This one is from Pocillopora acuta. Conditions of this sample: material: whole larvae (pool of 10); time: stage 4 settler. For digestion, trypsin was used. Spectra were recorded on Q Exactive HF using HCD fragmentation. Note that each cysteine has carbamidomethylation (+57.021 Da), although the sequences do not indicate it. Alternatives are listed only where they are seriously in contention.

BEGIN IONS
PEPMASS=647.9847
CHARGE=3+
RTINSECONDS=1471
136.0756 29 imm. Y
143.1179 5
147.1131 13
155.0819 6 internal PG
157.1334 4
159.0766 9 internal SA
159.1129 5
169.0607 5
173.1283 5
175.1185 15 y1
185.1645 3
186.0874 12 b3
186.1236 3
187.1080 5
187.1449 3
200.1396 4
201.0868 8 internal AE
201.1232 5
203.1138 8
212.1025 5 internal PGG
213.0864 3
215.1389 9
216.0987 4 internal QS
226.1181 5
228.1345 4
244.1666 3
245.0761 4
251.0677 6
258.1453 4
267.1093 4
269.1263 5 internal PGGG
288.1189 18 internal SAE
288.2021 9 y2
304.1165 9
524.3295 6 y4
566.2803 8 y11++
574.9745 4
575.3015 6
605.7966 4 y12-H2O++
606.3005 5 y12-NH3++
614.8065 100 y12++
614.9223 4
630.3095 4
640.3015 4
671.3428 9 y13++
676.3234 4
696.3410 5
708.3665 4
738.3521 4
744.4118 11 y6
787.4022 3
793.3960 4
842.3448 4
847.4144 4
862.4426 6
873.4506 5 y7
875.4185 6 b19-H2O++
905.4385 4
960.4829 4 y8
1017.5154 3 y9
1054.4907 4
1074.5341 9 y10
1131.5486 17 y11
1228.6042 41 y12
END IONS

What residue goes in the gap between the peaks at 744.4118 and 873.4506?
The gap is 129.0388, which matches glutamate (E), residue mass 129.0426.

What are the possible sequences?
* GAGQSAEIPGGGSEGYHVLR (confident, 99%)

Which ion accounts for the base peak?
The ion y12++ accounts for m/z 614.8065: the last 12 residues (PGGGSEGYHVLR), charge 2+.

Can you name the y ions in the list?
y1, y2, y4, y6, y7, y8, y9, y10, y11, y12 and y13.